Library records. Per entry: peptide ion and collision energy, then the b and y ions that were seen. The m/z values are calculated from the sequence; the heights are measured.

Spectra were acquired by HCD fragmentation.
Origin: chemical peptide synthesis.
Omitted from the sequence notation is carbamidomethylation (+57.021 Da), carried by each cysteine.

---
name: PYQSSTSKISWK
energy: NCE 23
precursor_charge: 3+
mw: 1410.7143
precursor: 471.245
mz_array: [147.113,261.123,331.205,374.721,389.182,420.224,440.214,468.761,496.756,512.277,540.272,576.306,633.312,657.838,748.435,1023.547]
intensity_array: [17.6,29.2,5.7,7.2,12.2,8.0,4.1,4.5,4.0,20.9,5.1,95.5,6.7,100.0,6.4,7.3]
ann: ["y1","b2","y5 2+","y6 2+","b3","y3","b8 2+","y8 2+","b9 2+","y9 2+","b10 2+","y10 2+","b11 2+","y11 2+","y6","y9"]

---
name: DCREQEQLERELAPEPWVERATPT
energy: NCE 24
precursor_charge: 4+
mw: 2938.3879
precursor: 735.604
mz_array: [120.066,217.118,318.166,387.211,473.688,491.884,528.777,529.579,530.230,545.304,553.258,585.609,628.623,641.825,660.974,674.347,677.344,723.001,737.323,756.023,773.415,793.865,798.407,829.384,851.071,874.750,908.433,942.431,959.495,990.958,1056.547,1083.997,1185.590]
intensity_array: [0.8,50.0,2.9,1.8,0.7,0.6,62.9,1.1,0.6,1.9,3.5,1.0,1.2,5.2,1.6,11.5,1.4,1.3,2.7,0.4,18.3,6.8,1.2,53.0,2.8,6.9,97.6,100.0,6.5,2.3,10.6,4.7,0.5]
ann: ["y1","y2","y3","y7 2+","b7 2+","b11 3+","y9 2+","b12 3+","b8 2+","y5","b13 3+","b14 3+","b15 3+","y11 2+","b16 3+","y6","y12 2+","b17 3+","b11 2+","b18 3+","y7","b12 2+","y14 2+","b13 2+","b20 3+","b21 3+","b22 3+","b15 2+","y8","b16 2+","y9","b17 2+","y10"]

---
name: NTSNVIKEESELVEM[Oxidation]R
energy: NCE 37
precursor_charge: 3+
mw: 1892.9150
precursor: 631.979
mz_array: [175.119,216.098,275.636,303.130,322.154,417.173,451.197,516.241,550.265,633.306,663.349,689.848,739.382,792.392,839.919,879.424,886.463,1008.467,1015.505,1137.509,1231.580,1265.604,1378.688]
intensity_array: [63.3,100.0,7.4,16.9,45.6,7.4,77.6,22.0,92.5,42.3,60.4,9.3,6.2,13.1,12.7,33.5,10.5,25.5,4.5,41.8,5.0,25.5,8.4]
ann: ["y1","b2","y4 2+","b3","y2","b4","y3","b5","y4","y10 2+","y5","y11 2+","y12 2+","y6","y14 2+","y7","b8","y8","b9","y9","b11","y10","y11"]

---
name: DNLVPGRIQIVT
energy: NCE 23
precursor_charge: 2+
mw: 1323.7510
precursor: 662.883
mz_array: [120.066,219.134,230.077,332.218,343.161,442.230,460.277,491.806,497.277,539.282,548.348,553.819,573.361,603.354,729.462,752.405,786.483,883.536,982.604,993.548,1095.688,1106.632,1205.700]
intensity_array: [0.8,6.5,16.0,1.2,73.8,48.1,0.8,2.3,3.8,0.5,0.5,18.0,0.2,12.1,0.2,0.8,1.1,100.0,5.7,3.4,0.7,6.9,0.4]
ann: ["y1","y2","b2","y3","b3","b4","y4","y9 2+","b9 2+","b5","y10 2+","b10 2+","y5","b11 2+","y6","b7","y7","y8","y9","b9","y10","b10","b11"]